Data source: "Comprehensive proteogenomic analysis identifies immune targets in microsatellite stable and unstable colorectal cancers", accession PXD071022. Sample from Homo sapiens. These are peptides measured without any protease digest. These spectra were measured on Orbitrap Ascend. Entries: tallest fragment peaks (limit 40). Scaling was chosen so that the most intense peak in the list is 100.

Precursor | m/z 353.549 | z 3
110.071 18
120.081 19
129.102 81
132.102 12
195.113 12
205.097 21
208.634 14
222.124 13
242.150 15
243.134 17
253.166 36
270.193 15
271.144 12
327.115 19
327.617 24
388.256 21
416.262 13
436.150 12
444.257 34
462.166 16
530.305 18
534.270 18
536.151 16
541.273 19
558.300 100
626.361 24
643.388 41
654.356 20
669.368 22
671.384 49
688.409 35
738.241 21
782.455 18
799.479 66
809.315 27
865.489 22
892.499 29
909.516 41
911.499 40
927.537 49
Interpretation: IRSSNLKQL
Match confidence: almost certain, 99%
Runners-up: nothing close
Modifications: none | Chemical formula: C45H83N15O14 | Calculated mass: 1057.6244 Da | Cleavages seen: 6 of 8 | Protein match: Leiomodin-1 (LMOD1, P29536) | Protein positions: 582-590 | Observed mass: 1057.625 Da
Fragment annotation: 132.10 is y1, 242.15 is y2-H2O, 243.13 is y2-NH3, 253.17 is b2-NH3, 270.19 is b2, 271.14 is b5-NH3^2+, 388.26 is y3, 416.26 is a4, 444.26 is b4, 530.31 is a5, 541.27 is b5-NH3, 558.30 is b5, 643.39 is a6, 654.36 is b6-NH3, 671.38 is b6, 782.46 is b7-NH3, 799.48 is b7, 927.54 is b8